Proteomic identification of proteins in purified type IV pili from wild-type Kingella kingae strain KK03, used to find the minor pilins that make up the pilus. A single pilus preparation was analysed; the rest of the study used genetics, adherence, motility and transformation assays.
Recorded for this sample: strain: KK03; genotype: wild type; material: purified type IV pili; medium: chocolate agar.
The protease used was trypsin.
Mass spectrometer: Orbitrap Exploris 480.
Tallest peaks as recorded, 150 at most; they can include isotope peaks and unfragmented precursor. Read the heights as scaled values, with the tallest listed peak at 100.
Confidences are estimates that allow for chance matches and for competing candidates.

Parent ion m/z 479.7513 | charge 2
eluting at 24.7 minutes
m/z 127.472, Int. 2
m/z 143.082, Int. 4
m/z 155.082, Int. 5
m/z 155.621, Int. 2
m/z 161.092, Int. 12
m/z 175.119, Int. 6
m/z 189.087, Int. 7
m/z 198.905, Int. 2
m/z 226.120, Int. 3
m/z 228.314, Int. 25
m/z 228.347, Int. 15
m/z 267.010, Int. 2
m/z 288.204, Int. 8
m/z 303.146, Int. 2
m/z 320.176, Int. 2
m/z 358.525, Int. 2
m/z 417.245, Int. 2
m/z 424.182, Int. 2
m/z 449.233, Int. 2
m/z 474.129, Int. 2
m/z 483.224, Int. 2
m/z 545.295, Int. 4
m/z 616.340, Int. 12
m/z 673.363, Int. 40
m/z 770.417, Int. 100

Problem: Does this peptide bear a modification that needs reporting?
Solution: Modifications to report: none.

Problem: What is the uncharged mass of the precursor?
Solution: 957.488 Da, obtained as 2 × (m/z − 1.00728).

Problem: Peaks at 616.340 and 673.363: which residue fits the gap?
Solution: Observed 57.023, residue mass 57.021, matched to glycine (G).

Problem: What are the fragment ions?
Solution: y7 = 770.417; y6 = 673.363; y5 = 616.340; a2 = 161.092; y2 = 288.204; b2 = 189.087; y1 = 175.119; int. PG = 155.082; int. PGA = 226.120; y3 = 417.245

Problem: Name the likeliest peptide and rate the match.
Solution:
#1 TSPGAQEIR (99%)

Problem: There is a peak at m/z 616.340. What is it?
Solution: Ion y5 is the peak at m/z 616.340: the last 5 residues (AQEIR), charge 1+.